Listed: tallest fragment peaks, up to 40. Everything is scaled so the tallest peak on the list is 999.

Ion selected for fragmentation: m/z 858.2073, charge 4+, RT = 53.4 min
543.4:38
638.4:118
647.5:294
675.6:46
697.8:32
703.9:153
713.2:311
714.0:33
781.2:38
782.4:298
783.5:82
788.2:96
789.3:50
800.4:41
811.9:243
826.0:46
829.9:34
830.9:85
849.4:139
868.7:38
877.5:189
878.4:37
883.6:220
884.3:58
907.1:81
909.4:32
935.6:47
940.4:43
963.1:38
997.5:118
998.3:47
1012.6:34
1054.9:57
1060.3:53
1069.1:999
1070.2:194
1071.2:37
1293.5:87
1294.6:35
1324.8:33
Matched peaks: 1069.1 [b(19)++], 713.2 [b(19)+++], 782.4 [y(8)], 647.5 [y(14)++], 811.9 [b(22)+++], 883.6 [y(9)], 703.9 [y(15)++], 849.4 [b(14)++], 997.5 [y(11)], 788.2 [b(21)+++], 1293.5 [y(14)], 830.9 [b(23)+++], 783.5 [y(8) 13C], 907.1 [b(15)++], 998.3 [y(11) 13C], 940.4 [y(10)], 800.4 [y(18)-H2O++], 543.4 [y(5)], 1294.6 [y(14) 13C], 1324.8 [b(25)++]
First choice: [TMT6plex]-ALLGTVNGGPQHWHDGPGIPQAGGTPAAPSALR (confidence 0.90)
PTMs: a TMT 6/10/11-plex tag on the N-terminus
Theoretical neutral mass: 3428.7905 Da
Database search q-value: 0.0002
From protein: Zinc transporter ZIP1 (Slc39a1, Q9QZ03)
Organism: Mus musculus
Measured neutral mass: 3428.800 Da
Stretches of unproven order: A1-H14, G16-G18, P20-Q21, P26-A28, P29-R33

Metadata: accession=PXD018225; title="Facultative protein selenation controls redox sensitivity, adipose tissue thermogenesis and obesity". The origin of the sample is Mus musculus. Enzyme used for proteolysis: trypsin. Spectra were acquired by CID fragmentation; the instrument was LTQ Orbitrap Velos. Fragment m/z values are accurate only to about 0.5.